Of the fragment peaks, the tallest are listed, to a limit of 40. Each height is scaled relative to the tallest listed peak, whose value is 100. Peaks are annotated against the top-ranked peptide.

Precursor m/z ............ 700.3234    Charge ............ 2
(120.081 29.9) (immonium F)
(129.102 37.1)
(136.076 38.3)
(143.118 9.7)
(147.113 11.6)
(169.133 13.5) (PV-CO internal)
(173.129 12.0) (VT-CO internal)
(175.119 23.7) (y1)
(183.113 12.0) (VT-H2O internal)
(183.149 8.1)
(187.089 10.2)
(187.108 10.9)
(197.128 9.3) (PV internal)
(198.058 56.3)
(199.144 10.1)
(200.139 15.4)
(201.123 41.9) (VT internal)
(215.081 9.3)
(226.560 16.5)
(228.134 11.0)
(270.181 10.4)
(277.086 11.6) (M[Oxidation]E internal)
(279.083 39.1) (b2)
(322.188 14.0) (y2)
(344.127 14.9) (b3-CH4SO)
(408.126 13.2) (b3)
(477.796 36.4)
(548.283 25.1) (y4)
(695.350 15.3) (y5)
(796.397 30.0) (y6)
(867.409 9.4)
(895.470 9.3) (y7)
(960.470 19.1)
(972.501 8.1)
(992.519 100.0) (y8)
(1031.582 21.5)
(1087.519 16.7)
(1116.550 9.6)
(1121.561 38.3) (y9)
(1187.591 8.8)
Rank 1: MM[Oxidation]EPVTFPEFR
How sure: 50%
Next best: M[Oxidation]MEPVTFPEFR, 50%
Source protein: 2-oxoacid:ferredoxin oxidoreductase, alpha subunit (Ferpe_0349, H9UAE7)
Protein positions: 176-186
Organism: Fervidobacterium pennivorans
Observed mass: 1398.632 Da

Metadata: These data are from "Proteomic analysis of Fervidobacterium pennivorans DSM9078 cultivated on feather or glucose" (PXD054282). Taxonomy: Fervidobacterium pennivorans DSM 9078. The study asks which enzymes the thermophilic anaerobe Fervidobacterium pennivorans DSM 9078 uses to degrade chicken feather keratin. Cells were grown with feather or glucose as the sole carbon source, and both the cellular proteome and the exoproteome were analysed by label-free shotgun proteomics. Recorded for this sample: strain: DSM 9078; genome: CP003260. Proteolysis was carried out with trypsin. Instrument of acquisition: Orbitrap Exploris 480.